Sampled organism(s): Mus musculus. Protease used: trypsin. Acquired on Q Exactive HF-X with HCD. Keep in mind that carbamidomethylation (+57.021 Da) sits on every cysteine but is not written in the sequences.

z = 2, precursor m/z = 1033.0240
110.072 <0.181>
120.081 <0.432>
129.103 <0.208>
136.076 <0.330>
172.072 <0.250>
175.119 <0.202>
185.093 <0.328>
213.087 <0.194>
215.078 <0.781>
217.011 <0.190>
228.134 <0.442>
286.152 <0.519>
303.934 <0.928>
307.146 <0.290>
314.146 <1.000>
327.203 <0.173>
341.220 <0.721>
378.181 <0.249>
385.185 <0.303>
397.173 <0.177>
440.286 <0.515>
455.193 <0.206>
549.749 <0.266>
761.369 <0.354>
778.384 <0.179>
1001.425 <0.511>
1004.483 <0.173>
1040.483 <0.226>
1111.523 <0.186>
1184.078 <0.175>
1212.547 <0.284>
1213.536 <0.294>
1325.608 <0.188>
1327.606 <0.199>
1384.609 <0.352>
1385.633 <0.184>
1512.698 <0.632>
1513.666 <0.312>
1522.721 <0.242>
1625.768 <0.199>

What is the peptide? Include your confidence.
GAVIVLGAGDTAFDCATSALR - 99%

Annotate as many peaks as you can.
{"341.220": "b4", "1512.698": "y15", "440.286": "b5", "228.134": "b3", "120.081": "F immonium", "761.369": "y7-NH3", "1384.609": "y13", "1212.547": "y11", "1040.483": "y9", "175.119": "y1", "1327.606": "y12", "1625.768": "y16", "1111.523": "y10", "778.384": "y7"}

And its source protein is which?
Dihydropyrimidine dehydrogenase [NADP(+)] (Dpyd, Q8CHR6), residues 333 to 353.